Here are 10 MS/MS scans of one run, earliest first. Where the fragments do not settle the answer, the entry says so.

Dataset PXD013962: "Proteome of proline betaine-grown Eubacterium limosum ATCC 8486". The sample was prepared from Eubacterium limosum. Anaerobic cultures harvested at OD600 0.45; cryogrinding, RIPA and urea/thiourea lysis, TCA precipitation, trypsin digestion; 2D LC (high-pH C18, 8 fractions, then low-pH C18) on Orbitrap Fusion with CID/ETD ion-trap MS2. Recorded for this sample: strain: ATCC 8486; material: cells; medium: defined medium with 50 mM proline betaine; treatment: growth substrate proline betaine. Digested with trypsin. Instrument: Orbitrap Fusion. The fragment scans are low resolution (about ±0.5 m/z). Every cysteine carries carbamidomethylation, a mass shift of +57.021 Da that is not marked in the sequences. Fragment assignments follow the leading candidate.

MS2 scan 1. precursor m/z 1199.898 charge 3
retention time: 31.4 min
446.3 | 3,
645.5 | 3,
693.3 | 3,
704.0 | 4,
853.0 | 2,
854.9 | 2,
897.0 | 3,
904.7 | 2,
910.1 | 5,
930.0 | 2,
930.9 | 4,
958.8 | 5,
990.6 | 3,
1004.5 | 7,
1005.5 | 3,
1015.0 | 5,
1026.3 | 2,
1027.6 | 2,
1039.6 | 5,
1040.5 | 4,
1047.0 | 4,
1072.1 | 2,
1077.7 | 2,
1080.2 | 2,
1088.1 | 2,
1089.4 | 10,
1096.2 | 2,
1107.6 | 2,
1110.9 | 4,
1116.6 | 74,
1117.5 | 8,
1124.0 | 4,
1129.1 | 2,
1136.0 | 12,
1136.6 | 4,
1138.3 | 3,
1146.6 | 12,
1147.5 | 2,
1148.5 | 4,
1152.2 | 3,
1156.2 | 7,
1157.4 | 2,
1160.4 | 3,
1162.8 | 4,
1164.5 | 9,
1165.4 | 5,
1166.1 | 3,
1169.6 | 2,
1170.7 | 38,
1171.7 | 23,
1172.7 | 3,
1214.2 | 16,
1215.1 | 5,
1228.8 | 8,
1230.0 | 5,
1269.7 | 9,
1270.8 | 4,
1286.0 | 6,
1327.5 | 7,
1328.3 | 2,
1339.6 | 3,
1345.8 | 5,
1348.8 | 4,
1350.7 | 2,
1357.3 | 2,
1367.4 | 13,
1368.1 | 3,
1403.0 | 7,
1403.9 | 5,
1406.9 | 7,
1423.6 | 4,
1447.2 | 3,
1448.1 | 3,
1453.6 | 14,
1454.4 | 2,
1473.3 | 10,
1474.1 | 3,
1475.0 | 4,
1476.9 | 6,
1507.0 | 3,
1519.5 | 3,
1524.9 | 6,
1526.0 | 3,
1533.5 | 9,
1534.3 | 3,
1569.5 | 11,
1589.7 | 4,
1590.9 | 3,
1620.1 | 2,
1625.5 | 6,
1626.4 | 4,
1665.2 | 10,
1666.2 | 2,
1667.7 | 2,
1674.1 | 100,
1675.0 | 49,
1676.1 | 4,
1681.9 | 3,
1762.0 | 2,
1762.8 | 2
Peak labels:
446.3  y4+
1170.7  y11+
1269.7  y12+
1406.9  y13+
1004.5  y19++
1136.0  y21++
1228.8  y23++
1367.4  y25++
1453.6  y27++
1533.5  y28++
1569.5  y29++
1674.1  y31++
1116.6  y31+++
1027.6  b9+
1762.8  b16+
1665.2  y31-H2O++
1171.7  y11+ iso1
1270.8  y12+ iso1
ID: LHPLACTAYN[Deamidated]ADFDGDQMAVHVPLSVEAQAEAR
Certainty: unlikely
Not ruled out: LHPLACTAYNADFDGDQ[Deamidated]MAVHVPLSVEAQAEAR, unlikely; LHPLACTAYNADFDGDQMAVHVPLSVEAQAEAR as its M+1 isotope, unlikely

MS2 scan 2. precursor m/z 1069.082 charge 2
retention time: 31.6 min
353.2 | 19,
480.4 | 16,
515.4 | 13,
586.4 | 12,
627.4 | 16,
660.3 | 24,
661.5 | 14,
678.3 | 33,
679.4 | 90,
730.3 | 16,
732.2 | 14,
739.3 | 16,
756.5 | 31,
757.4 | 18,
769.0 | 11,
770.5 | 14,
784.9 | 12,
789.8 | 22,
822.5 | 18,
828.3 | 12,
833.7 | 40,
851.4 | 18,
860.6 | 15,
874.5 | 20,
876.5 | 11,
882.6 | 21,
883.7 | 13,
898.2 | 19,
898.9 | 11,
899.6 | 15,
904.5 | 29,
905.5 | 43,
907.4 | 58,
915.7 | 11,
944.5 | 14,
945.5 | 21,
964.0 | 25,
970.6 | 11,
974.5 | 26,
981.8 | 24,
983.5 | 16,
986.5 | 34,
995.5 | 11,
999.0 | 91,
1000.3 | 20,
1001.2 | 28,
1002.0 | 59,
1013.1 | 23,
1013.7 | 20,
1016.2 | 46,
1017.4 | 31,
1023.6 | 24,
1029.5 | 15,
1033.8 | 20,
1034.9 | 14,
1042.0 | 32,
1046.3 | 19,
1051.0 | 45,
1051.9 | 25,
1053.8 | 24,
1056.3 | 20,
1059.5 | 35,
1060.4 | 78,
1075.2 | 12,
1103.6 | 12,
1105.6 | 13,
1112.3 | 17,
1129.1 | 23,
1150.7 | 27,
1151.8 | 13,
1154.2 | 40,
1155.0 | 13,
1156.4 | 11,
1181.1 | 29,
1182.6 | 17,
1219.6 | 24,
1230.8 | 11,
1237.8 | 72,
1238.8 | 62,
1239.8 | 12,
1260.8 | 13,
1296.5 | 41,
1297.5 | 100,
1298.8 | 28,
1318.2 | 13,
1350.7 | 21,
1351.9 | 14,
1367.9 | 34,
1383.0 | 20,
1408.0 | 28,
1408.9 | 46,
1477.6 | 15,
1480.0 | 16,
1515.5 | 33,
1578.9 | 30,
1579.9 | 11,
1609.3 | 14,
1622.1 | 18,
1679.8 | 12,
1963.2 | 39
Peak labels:
515.4  y4+
586.4  y5+
770.5  y7+
1013.7  y9+
1150.7  y10+
1237.8  y11+
1350.7  y12+
1408.0  y13+
1578.9  y15+
833.7  y16++
907.4  y17++
986.5  b10+
1480.0  b14+
1622.1  b16+
1105.6  b11-H2O+
882.6  b9-NH3+ or y8-NH3+
899.6  b9+ or y8+
1059.5  parent-H2O++
1151.8  y10+ iso1
1238.8  y11+ iso1
1579.9  y15+ iso1
ID: LPIFSGNGLSHNELAAQIVR as its M+1 isotope
Certainty: probable
Not ruled out: LPIFSGN[Deamidated]GLSHNELAAQIVR, unlikely

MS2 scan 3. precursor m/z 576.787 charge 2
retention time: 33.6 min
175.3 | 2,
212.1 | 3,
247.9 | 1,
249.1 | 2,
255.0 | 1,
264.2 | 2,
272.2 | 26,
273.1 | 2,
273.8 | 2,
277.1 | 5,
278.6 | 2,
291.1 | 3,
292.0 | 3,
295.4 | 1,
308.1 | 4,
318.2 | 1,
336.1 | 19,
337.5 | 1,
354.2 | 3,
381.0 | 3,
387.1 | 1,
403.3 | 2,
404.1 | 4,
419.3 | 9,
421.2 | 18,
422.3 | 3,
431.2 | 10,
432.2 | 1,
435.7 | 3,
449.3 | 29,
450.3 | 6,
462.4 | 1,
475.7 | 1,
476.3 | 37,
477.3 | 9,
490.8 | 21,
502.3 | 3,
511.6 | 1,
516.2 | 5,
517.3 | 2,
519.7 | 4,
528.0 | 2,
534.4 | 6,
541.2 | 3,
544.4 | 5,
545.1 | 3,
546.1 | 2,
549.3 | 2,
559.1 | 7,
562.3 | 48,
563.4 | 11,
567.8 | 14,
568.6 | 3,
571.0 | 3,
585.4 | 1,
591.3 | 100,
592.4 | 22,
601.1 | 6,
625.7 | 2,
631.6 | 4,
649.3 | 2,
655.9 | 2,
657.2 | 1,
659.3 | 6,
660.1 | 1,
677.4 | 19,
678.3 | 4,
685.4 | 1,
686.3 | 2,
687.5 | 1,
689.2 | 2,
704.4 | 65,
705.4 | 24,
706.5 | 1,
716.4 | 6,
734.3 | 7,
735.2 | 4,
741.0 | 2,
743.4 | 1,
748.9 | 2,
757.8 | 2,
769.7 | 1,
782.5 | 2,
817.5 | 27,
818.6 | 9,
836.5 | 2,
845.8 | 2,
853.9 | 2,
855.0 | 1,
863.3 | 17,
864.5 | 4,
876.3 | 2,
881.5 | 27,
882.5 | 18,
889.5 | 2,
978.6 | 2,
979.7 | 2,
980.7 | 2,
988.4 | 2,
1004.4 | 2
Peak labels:
272.2  y2+
419.3  y3+
476.3  y4+
591.3  y5+
704.4  y6+
817.5  y7+
490.8  y8++
336.1  b3+
449.3  b4+
562.3  b5+
677.4  b6+
734.3  b7+
881.5  b8+
686.3  y6-H2O+
431.2  b4-H2O+
544.4  b5-H2O+
659.3  b6-H2O+
716.4  b7-H2O+
308.1  a3+
421.2  a4+
567.8  parent-H2O++
450.3  b4+ iso1
477.3  y4+ iso1
563.4  b5+ iso1
592.4  y5+ iso1
678.3  b6+ iso1
687.5  y6-H2O+ iso1
705.4  y6+ iso1
818.6  y7+ iso1
882.5  b8+ iso1
ID: N[Deamidated]GYLLDGFPR
Certainty: confident

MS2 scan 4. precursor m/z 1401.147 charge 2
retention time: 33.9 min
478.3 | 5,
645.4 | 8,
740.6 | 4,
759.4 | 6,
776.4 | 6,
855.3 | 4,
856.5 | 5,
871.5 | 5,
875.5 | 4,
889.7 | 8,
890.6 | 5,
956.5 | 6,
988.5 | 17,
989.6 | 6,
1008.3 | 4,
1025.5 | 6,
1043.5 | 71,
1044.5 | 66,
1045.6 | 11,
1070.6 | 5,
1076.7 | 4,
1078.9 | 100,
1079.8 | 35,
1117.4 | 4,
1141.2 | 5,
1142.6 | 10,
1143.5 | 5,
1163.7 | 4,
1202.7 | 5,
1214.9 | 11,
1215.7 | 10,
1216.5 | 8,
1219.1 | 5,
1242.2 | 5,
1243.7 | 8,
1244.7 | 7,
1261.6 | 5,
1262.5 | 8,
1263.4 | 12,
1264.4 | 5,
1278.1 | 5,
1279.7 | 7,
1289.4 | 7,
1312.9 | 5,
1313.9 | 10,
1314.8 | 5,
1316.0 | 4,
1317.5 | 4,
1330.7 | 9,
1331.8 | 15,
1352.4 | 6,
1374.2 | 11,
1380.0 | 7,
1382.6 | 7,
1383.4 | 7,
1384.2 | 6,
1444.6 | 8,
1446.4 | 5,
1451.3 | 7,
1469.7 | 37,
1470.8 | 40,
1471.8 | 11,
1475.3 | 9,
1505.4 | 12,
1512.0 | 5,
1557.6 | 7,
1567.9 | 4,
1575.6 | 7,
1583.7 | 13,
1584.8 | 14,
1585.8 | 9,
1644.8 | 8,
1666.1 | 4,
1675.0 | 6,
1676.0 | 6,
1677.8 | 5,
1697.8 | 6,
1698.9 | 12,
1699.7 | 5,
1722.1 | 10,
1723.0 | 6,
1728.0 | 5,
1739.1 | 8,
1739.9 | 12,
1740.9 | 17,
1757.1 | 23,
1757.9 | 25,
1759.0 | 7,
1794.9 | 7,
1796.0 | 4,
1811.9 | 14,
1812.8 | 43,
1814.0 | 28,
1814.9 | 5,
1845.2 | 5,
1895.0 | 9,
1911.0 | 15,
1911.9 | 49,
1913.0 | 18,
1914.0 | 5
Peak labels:
478.3  y4+
740.6  y6+
855.3  y7+
956.5  y8+
1043.5  y9+
1142.6  y10+
1243.7  y11+
1469.7  y13+
1584.8  y14+
1698.9  y15+
1812.8  y16+
1911.9  y17+
1279.7  y23++
776.4  b7+
889.7  b8+
988.5  b9+
1331.8  b12+
1025.5  y9-H2O+
1794.9  y16-H2O+
1895.0  y17-NH3+
645.4  b6-H2O+
871.5  b8-H2O+
1739.9  b16-H2O+
1740.9  b16-NH3+
890.6  b8+ iso1
989.6  b9+ iso1
1143.5  y10+ iso1
1244.7  y11+ iso1
1470.8  y13+ iso1
1585.8  y14+ iso1
1699.7  y15+ iso1
1796.0  y16-H2O+ iso1
1814.0  y16+ iso1
1913.0  y17+ iso1
ID: ELGYEAIIVNNN[Deamidated]PETVSTDFDTSDR as its M+1 isotope
Certainty: likely
Not ruled out: ELGYEAIIVN[Deamidated]NNPETVSTDFDTSDR as its M+1 isotope, unlikely; ELGYEAIIVNN[Deamidated]NPETVSTDFDTSDR as its M+1 isotope, unlikely

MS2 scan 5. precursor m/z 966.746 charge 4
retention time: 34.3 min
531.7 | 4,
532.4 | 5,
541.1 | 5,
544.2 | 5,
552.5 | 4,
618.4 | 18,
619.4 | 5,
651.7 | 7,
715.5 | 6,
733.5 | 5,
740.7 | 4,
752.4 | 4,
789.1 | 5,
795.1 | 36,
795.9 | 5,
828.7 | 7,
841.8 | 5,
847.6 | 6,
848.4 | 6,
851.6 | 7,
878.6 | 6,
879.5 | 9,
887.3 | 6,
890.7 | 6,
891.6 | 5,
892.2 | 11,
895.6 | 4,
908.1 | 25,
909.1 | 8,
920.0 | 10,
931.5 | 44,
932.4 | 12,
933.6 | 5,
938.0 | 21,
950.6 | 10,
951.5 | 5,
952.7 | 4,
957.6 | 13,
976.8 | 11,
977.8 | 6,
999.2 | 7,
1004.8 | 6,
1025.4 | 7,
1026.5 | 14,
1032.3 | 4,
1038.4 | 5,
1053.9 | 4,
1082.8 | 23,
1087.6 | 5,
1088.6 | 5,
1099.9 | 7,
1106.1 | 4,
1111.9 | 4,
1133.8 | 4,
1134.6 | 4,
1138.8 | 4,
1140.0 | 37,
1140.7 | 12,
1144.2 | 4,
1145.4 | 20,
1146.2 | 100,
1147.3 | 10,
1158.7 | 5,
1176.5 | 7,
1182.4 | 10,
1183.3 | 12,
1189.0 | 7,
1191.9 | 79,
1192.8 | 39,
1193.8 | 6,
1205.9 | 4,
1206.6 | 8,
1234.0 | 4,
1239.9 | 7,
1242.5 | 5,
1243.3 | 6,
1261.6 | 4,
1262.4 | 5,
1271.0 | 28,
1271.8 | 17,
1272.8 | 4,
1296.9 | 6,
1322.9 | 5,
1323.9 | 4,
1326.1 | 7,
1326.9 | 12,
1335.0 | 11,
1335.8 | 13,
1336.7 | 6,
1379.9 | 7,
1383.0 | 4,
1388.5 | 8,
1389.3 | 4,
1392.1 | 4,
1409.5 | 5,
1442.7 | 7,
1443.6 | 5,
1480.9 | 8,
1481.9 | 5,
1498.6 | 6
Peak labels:
618.4  y6+
950.6  y9+
1087.6  y10+
1158.7  y11+
879.5  y17++
908.1  y18++
976.8  y19++
1191.9  y23++
795.1  y23+++
1271.0  y25++
1335.0  y26++
752.4  b7+
851.6  b8+
1322.9  b12+
1480.9  b14+
1388.5  b27++
1140.7  y11-H2O+
619.4  y6+ iso1
951.5  y9+ iso1
1323.9  b12+ iso1
1481.9  b14+ iso1
ID: DALKPNLVQTLEGTPSFVHGGPFANIAHGCN[Deamidated]SVIATK as its M+2 isotope
Certainty: probable

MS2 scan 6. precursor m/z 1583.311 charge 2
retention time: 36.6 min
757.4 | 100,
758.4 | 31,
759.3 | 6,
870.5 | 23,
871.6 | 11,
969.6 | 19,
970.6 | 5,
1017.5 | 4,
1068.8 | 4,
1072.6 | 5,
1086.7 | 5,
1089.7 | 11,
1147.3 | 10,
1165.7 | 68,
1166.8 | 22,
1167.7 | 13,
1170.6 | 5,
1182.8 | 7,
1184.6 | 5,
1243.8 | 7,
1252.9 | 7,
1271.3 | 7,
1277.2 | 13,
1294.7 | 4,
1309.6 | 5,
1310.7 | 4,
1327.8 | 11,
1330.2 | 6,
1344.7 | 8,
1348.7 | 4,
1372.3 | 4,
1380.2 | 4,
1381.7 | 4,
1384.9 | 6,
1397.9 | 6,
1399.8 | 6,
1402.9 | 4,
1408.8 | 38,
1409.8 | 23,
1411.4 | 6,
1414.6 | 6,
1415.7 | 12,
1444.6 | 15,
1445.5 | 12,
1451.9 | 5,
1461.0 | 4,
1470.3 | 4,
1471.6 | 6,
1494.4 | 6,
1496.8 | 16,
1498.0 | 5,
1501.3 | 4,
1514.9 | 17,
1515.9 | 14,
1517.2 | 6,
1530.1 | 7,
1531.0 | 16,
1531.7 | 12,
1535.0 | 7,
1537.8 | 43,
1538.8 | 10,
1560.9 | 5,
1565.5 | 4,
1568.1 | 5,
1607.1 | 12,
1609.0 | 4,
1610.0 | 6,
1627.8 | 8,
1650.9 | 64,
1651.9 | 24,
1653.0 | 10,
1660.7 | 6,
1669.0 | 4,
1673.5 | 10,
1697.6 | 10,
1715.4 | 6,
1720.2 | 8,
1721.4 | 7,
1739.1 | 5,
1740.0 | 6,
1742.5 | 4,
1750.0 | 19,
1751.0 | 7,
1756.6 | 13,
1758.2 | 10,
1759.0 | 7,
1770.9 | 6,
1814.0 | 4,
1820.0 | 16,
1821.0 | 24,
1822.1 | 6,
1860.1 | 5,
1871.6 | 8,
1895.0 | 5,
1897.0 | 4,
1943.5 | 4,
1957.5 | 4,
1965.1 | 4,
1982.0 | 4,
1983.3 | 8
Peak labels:
757.4  y7+
870.5  y8+
969.6  y9+
1165.7  y11+
1294.7  y12+
1408.8  y14+
1537.8  y15+
1650.9  y16+
1750.0  y17+
1821.0  y18+
1344.7  b13+
1415.7  b14+
1514.9  b15+
1627.8  b16+
1814.0  b18+
1327.8  b13-NH3+
1397.9  b14-H2O+
1496.8  b15-H2O+
1610.0  b16-H2O+
1740.0  b17-NH3+
1982.0  b20-H2O+
758.4  y7+ iso1
871.6  y8+ iso1
1166.8  y11+ iso1
1409.8  y14+ iso1
1498.0  b15-H2O+ iso1
1515.9  b15+ iso1
1538.8  y15+ iso1
1651.9  y16+ iso1
1751.0  y17+ iso1
1822.1  y18+ iso1
ID: IIGIDLGTTNSCVAVLEGGEPVVIPNAEGNR as its M+1 isotope
Certainty: probable

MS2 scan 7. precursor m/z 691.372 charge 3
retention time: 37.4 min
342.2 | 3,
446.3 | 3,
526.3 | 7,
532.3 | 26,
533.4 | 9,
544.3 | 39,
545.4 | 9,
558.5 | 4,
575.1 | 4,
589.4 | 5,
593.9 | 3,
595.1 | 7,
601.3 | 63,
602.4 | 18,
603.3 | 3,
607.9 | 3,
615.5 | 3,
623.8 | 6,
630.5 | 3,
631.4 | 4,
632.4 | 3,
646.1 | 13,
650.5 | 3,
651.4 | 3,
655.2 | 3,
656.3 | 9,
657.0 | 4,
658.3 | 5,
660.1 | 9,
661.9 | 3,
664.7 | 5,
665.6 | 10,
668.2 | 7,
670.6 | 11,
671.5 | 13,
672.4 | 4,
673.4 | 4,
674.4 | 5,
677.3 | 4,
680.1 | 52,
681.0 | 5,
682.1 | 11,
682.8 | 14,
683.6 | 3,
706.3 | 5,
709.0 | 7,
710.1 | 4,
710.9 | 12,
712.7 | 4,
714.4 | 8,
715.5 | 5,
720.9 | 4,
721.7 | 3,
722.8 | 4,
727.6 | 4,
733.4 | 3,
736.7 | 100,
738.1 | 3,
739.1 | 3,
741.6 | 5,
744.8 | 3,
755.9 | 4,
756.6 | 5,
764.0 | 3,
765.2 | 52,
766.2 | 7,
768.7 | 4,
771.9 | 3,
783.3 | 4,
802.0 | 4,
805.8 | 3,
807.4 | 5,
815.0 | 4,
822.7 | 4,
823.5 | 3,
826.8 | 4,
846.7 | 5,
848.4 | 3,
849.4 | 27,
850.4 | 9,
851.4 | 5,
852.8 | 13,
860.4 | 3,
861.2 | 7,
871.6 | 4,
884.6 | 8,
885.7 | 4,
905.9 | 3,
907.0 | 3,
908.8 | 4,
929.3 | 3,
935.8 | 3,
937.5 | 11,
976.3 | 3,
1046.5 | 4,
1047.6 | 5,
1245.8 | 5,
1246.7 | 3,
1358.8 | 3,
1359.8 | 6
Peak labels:
544.3  y6+
601.3  y7+
714.4  y8+
884.6  y10+
670.6  y14++
849.4  y18++
589.4  b5+
646.1  b6+
733.4  b7+
1245.8  b12+
1358.8  b13+
680.1  b13++
736.7  b14++
765.2  b15++
602.4  y7+ iso1
885.7  y10+ iso1
1246.7  b12+ iso1
ID: FNLTLGSNELVGLIGPN[Deamidated]GAGK
Certainty: unlikely

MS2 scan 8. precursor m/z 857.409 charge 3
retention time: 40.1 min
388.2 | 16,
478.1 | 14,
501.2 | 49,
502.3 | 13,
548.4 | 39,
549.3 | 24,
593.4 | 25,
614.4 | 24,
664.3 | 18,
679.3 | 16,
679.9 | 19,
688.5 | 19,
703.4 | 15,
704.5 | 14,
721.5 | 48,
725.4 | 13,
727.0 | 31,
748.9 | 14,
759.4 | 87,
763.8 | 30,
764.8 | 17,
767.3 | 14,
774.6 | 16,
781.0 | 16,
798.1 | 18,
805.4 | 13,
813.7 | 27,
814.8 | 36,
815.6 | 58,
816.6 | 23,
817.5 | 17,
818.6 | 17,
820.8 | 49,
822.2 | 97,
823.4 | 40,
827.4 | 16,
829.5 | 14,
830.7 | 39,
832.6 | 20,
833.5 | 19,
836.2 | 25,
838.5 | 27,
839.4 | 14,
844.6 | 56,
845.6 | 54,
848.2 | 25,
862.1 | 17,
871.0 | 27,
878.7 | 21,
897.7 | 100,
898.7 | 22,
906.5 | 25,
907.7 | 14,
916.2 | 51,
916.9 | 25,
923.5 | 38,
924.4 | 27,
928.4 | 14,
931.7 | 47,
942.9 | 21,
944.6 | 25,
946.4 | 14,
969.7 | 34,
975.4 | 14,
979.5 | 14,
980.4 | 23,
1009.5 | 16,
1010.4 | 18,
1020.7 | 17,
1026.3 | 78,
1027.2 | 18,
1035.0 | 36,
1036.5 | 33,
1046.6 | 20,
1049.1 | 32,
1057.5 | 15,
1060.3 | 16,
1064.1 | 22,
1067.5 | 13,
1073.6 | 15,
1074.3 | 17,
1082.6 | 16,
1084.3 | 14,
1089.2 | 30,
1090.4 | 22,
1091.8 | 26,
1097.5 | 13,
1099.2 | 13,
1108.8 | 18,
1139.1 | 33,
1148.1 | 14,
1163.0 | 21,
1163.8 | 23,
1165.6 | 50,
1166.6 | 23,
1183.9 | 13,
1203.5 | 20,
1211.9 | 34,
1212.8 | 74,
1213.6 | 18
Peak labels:
478.1  y4+
593.4  y5+
664.3  y6+
721.5  y7+
822.2  y8+
923.5  y9+
1036.5  y10+
798.1  y16++
1035.0  y20++
1091.8  y21++
1148.1  y22++
388.2  b3+
501.2  b4+
614.4  b5+
844.6  b7+
975.4  b8+
1203.5  b10+
688.5  b12++
1046.6  b20++
1211.9  b23++
827.4  b7-NH3+
916.2  b17-H2O++
502.3  b4+ iso1
823.4  y8+ iso1
924.4  y9+ iso1
ID: NCILIDDMIDTAGTITTGADALM[Oxidation]K as its M+1 isotope
Certainty: confident

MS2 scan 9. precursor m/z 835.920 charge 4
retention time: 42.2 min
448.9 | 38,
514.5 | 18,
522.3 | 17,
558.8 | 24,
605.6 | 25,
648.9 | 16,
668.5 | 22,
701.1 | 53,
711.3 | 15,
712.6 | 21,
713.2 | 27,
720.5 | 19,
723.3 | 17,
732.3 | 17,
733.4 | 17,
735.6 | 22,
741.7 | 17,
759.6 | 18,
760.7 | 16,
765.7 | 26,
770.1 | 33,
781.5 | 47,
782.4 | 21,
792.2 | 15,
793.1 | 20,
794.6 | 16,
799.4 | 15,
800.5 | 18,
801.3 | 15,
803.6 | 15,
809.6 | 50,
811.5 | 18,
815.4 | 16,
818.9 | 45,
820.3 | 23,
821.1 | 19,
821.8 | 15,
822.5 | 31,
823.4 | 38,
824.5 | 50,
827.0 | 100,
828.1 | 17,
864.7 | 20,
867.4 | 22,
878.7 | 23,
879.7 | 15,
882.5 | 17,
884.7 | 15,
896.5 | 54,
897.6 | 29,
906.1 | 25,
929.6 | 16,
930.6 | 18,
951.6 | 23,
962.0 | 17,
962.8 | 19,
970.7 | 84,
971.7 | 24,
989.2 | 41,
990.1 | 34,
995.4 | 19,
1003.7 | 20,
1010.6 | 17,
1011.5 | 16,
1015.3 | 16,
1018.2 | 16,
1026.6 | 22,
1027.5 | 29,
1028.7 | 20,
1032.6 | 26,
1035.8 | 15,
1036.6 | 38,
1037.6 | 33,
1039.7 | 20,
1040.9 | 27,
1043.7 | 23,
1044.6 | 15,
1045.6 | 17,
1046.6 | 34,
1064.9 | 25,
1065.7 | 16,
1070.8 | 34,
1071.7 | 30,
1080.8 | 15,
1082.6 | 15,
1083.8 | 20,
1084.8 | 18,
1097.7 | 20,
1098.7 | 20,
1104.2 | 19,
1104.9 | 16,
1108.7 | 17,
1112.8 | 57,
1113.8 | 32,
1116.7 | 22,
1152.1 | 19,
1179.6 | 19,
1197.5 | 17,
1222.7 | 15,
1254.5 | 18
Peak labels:
522.3  y4+
799.4  y6+
896.5  y7+
448.9  y7++
1010.6  y8+
1254.5  y10+
906.1  y15++
970.7  y16++
1112.8  y19++
668.5  b6+
781.5  b7+
882.5  b8+
1045.6  b9+
1116.7  b10+
765.7  b14++
822.5  b15++
929.6  b17++
1043.7  b19++
1222.7  b22++
782.4  b7+ iso1
897.6  y7+ iso1
ID: IVNLDLLTYAGNLENLTDIEDNPNYEFVK as its M+1 isotope
Certainty: confident

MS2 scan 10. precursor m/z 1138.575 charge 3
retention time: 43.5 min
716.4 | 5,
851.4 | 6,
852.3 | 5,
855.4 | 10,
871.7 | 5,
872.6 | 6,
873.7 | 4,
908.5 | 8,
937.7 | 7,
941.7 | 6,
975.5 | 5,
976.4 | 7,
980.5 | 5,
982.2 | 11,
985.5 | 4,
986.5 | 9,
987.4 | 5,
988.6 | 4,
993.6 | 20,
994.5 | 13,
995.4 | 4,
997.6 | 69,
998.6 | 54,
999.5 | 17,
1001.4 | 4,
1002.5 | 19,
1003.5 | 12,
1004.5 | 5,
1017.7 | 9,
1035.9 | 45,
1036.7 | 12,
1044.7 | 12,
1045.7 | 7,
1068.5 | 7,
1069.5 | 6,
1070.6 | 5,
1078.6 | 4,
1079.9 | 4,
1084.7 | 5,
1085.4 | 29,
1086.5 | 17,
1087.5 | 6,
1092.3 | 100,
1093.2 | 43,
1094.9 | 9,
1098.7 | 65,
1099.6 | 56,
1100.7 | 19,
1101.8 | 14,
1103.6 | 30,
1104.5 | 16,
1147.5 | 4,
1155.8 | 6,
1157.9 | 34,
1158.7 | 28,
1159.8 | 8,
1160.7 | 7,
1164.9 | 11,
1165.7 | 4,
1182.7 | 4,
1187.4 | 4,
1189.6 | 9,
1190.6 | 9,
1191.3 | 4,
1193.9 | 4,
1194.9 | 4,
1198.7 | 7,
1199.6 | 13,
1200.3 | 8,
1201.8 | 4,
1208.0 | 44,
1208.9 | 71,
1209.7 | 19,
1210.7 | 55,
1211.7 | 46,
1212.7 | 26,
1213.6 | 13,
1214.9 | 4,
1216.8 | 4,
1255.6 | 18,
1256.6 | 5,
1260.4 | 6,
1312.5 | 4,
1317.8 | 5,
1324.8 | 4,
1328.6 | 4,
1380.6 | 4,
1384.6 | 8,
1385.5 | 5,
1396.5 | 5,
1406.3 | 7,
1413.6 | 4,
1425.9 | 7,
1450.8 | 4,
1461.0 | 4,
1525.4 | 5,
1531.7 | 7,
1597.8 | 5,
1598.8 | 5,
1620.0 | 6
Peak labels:
716.4  y6+
997.6  y9+
1098.7  y10+
1324.8  y12+
1425.9  y13+
855.4  b8+
986.5  b9+
1255.6  b12+
1597.8  b15+
1044.7  b19++
1157.9  b21++
1208.0  b22++
1092.3  b20-H2O++
987.4  b9+ iso1
998.6  y9+ iso1
1099.6  y10+ iso1
1256.6  b12+ iso1
1598.8  b15+ iso1
ID: LPEGVEMVMPGDNVEM[Oxidation]EITLITPIAIEEGLR as its M+2 isotope
Certainty: probable